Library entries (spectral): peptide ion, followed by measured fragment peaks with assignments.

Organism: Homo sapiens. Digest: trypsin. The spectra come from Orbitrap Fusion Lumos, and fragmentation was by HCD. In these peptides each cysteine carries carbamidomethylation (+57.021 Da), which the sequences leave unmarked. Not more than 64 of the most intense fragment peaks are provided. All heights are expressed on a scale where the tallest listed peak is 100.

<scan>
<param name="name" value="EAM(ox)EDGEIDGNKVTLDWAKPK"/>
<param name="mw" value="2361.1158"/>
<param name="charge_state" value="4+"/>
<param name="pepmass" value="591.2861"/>
<mz_values>159.092 173.092 173.128 187.071 201.123 226.155 240.134 244.165 258.145 266.113 277.085 302.098 315.192 330.112 343.234 371.229 372.261 372.706 413.131 443.298 452.926 459.154 525.267 528.963 529.300 532.511 534.253 541.267 541.518 566.532 570.784 571.035 574.182 629.377 629.661 631.203 666.338 678.885 696.246 697.315 698.318 721.687 727.394 728.393 736.399 744.403 760.245 778.256 792.941 810.399 811.402 839.323 843.419 857.485 885.972 886.474 924.485 943.484 958.535 980.504 981.508 1057.603 1067.537 1068.539</mz_values>
<intensity_values>16 9 14 12 19 7 14 35 24 8 11 10 14 69 20 24 10 9 7 34 9 14 8 11 13 7 12 8 9 10 14 19 12 35 8 11 12 42 11 54 77 9 12 20 100 44 12 15 43 39 74 8 11 17 9 11 12 9 32 13 81 13 11 86</intensity_values>
<assignment>"Imm-W" "a2" "" "int GE" "" "y2-H2O" "" "y2" "" "" "int M(ox)E" "int EDG" "y5++" "b3-H2O" "" "" "y3" "y6++" "" "y4" "y12+++" "b4-H2O" "" "y14+++" "y14+++ M+1" "" "" "y19++++" "y19++++ M+1" "" "" "" "b5-H2O" "y5" "" "b6-H2O" "" "y12++" "" "" "" "" "y13-H2O++" "" "y13++" "y6" "b7-H2O" "b7" "y14++" "" "" "" "" "y7" "y16++" "y16++ M+1" "" "y17++" "y8" "" "" "y9" "" ""</assignment>
</scan>
Match probability: 99%

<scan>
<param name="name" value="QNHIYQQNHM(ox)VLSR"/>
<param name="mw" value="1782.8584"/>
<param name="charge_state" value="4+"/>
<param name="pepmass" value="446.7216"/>
<mz_values>147.112 149.023 149.044 167.055 169.051 175.118 181.542 187.144 223.063 225.042 227.039 242.586 252.108 262.150 267.115 292.128 316.161 335.145 341.018 343.016 344.994 347.702 359.028 361.026 362.156 363.140 375.234 379.703 380.167 404.739 426.470 429.088 431.086 440.901 460.242 474.303 476.225 491.748 492.244 508.253 515.264 515.758 523.778 524.270 547.265 547.757 556.272 557.341 562.943 563.761 568.284 588.283 606.305 613.293 614.315 621.339 639.287 646.313 656.315 693.332 694.333 694.400 767.352 808.453</mz_values>
<intensity_values>1 3 3 7 2 3 6 1 8 4 1 1 2 5 1 1 2 2 2 6 2 1 28 100 3 11 5 1 2 1 2 8 22 3 2 5 7 2 2 1 1 3 2 4 1 2 4 6 2 3 1 1 1 1 2 2 3 2 2 3 3 2 2 2</intensity_values>
<assignment>"" "" "" "" "" "y1" "" "" "" "" "" "" "" "y2" "" "" "" "" "" "" "" "y6-CH4SO++" "" "" "b3-H2O" "b3-NH3" "y3" "y6++" "b3" "" "" "" "" "" "" "y4" "b4-NH3" "y8-H2O++" "y8-NH3++" "" "" "" "" "" "" "" "y9-NH3++" "y5-CH4SO" "" "" "" "" "" "" "y10-CH4SO++" "y5" "b5-NH3" "y10++" "b5" "" "" "y6-CH4SO" "b6-NH3" ""</assignment>
</scan>
Match probability: 99%

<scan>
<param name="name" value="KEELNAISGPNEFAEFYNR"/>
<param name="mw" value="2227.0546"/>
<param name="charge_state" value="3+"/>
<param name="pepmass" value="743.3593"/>
<mz_values>175.118 181.542 212.102 228.134 240.134 251.102 279.097 289.161 299.171 341.145 348.118 356.156 366.129 398.167 419.156 452.224 468.170 485.199 597.286 599.293 614.312 637.838 638.716 641.818 643.793 654.428 657.357 657.473 667.337 668.322 674.063 685.350 699.238 702.684 708.688 728.336 737.690 770.436 781.410 788.884 798.435 799.373 850.382 856.925 859.444 860.450 866.430 867.456 885.467 896.445 924.476 942.488 946.441 951.438 1057.475 1075.484 1082.478 1153.585 1189.530 1273.668 1282.626 1286.579 1343.599 1430.638</mz_values>
<intensity_values>9 14 9 5 6 5 8 10 5 8 4 5 4 7 5 19 4 13 6 47 5 5 5 18 15 7 5 4 5 6 8 33 7 5 8 61 5 4 6 4 38 100 4 5 9 13 7 5 16 4 6 21 57 10 5 21 8 8 11 9 14 8 7 16</intensity_values>
<assignment>"y1" "" "int PN" "int LN" "b2-H2O" "" "" "y2" "int LNA" "int PNE" "" "y5-NH3++" "" "int GPNE" "" "y3" "" "" "b5-NH3" "y4" "b5" "" "" "b12++" "y10++" "" "a6" "" "b6-H2O" "b6-NH3" "" "b6" "" "" "" "y5" "" "a7" "b7-NH3" "" "b7" "y6" "" "" "" "" "" "b8-H2O" "b8" "" "b9-H2O" "b9" "y7" "" "y8-H2O" "y8" "" "b11" "y9" "" "b12" "y10" "y11" "y12"</assignment>
</scan>
Match probability: 99%